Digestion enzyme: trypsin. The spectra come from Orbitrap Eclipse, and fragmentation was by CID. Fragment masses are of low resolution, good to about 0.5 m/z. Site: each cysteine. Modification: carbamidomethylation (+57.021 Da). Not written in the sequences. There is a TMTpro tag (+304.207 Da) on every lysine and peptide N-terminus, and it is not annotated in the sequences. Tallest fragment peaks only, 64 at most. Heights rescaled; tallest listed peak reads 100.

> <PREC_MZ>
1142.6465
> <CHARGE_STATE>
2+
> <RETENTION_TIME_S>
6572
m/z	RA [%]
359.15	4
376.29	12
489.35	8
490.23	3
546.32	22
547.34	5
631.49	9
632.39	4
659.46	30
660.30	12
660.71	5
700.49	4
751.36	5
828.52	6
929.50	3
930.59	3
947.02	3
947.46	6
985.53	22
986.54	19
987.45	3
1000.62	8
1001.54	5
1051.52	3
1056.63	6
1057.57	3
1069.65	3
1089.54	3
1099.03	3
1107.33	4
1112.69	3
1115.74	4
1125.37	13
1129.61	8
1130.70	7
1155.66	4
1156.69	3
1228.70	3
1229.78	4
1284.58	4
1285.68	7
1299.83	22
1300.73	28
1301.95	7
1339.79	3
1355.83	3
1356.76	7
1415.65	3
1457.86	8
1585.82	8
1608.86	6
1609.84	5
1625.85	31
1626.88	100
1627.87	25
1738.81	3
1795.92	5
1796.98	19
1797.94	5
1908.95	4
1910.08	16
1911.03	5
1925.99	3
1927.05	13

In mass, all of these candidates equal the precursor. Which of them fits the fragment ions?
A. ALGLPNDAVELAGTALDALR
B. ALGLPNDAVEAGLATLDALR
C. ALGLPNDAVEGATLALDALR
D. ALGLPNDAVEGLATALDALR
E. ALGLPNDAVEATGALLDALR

E

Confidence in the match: near certain
Peak labels: 359.15 (y3) | 376.29 (b1) | 489.35 (b2) | 490.23 (b2 isotope) | 546.32 (b3) | 547.34 (b3 isotope) | 631.49 (a4) | 659.46 (b4) | 660.30 (b4 isotope) | 700.49 (y6) | 828.52 (y8) | 929.50 (y9) | 985.53 (b7) | 1000.62 (y10) | 1001.54 (y10 isotope) | 1056.63 (b8) | 1057.57 (b8 isotope) | 1112.69 (y11-NH3) | 1129.61 (y11) | 1155.66 (b9) | 1156.69 (b9 isotope) | 1228.70 (y12) | 1284.58 (b10) | 1299.83 (y13) | 1355.83 (b11) | 1608.86 (y16-NH3) | 1609.84 (y16-NH3 isotope) | 1625.85 (y16) | 1738.81 (y17) | 1795.92 (y18) | 1925.99 (b17)